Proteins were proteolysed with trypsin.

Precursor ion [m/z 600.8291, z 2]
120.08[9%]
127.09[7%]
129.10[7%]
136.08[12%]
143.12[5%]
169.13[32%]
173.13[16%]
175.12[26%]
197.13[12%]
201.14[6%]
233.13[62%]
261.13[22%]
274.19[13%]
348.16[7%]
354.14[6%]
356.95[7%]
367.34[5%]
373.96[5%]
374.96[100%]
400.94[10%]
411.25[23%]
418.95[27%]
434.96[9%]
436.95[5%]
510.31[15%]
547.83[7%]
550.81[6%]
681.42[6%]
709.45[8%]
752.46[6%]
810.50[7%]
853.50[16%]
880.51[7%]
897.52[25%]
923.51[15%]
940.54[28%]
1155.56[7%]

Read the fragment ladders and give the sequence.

Taking the precursor at m/z 600.8291 with its charge of 2+, we get a neutral mass of 1199.644 Da.

Start at 19.018 (water plus a proton) and follow the y series from the C-terminus:
y1 175.12: +156.10 = R
y2 274.19: +99.07 = V
y3 411.25: +137.06 = H
y4 510.31: +99.06 = V
y5 681.42: +171.11 = K(+43.01)
y6 752.46: +71.04 = A
y7 853.50: +101.04 = T
y8 940.54: +87.04 = S
Subtract the last y ion from the whole peptide (MH+): 260.11 = a gap (could be L/I + M(+15.99), or P + Y, in either order)

b ions, from the N-terminus, starting at a proton (1.007):
b2 261.13: +260.12 = a gap (could be L/I + M(+15.99), or P + Y, in either order)
b3 348.16: +87.03 = S

So far the sequence reads [260.12 Da]STAK(carb)VHVR, with masses in place of the unread parts.

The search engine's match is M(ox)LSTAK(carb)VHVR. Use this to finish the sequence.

- M(ox)L: calculated 260.119, observed 260.12
The whole peptide comes to 1199.644 Da, against 1199.644 measured.

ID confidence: strong, 90%
Annotated peaks:
| m/z | ion |
|---|---|
| 175.12 | y1 |
| 274.19 | y2 |
| 411.25 | y3 |
| 510.31 | y4 |
| 681.42 | y5 |
| 752.46 | y6 |
| 853.50 | y7 |
| 940.54 | y8 |
| 261.13 | b2 |
| 348.16 | b3 |
| 923.51 | y8-NH3 |
| 197.13 | b2-CH4SO |
| 233.13 | a2 |